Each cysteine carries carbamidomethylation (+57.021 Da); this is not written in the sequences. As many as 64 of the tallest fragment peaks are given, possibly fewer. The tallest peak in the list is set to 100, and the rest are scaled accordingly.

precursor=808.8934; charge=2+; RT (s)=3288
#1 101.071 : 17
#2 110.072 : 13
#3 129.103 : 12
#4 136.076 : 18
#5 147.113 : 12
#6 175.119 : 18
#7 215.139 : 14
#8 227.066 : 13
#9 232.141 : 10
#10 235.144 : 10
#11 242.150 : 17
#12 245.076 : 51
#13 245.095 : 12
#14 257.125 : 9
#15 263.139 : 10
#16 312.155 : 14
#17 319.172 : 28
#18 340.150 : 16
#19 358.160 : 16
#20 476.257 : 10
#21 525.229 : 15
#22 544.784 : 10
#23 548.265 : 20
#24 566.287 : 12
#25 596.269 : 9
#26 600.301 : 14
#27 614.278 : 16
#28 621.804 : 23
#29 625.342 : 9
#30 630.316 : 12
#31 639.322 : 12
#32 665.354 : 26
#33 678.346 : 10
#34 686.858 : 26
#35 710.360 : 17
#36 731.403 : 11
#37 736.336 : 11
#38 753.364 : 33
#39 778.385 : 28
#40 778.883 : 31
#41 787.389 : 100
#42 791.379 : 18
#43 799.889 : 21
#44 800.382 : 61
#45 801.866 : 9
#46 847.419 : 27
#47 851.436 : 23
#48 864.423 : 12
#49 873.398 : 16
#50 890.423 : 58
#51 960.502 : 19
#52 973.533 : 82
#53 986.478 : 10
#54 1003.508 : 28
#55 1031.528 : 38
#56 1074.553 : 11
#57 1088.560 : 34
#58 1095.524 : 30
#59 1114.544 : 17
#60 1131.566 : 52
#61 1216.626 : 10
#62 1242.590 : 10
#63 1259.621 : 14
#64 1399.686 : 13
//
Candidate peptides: {"EDIQGALHNYR[Deamidated]SGR": 0.98}
Formula: C67H105N23O24; Observed mass: 1615.772 Da; Residues the ladder does not order: E1-D2
Matched peaks: [(175.119, "y_1"), (232.141, "y_2"), (319.172, "y_3"), (476.257, "y_4"), (639.322, "y_5"), (753.364, "y_6"), (890.423, "y_7"), (1003.508, "y_8"), (1074.553, "y_9"), (1131.566, "y_10"), (566.287, "y_10^2+"), (1259.621, "y_11"), (630.316, "y_11^2+"), (686.858, "y_12^2+"), (245.076, "b_2"), (358.160, "b_3"), (614.278, "b_6"), (864.423, "b_8"), (736.336, "y_6-NH3"), (873.398, "y_7-NH3"), (986.478, "y_8-NH3"), (1114.544, "y_10-NH3"), (1242.590, "y_11-NH3"), (621.804, "y_11-NH3^2+"), (678.346, "y_12-NH3^2+"), (227.066, "b_2-H2O"), (340.150, "b_3-H2O"), (525.229, "b_5-H2O"), (596.269, "b_6-H2O"), (799.889, "parent-H2O^2+"), (800.382, "parent-NH3^2+"), (242.150, "internal-IQ"), (257.125, "internal-QGA"), (101.071, "immonium Q"), (110.072, "immonium H"), (136.076, "immonium Y")]

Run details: Sample source (organism): Homo sapiens. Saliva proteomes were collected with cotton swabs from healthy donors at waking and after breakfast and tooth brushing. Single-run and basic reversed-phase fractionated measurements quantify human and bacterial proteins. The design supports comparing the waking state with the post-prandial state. Conditions of this sample: material: saliva; clinical group: healthy; fraction: 1. Cleaved with trypsin. Fragmentation = HCD.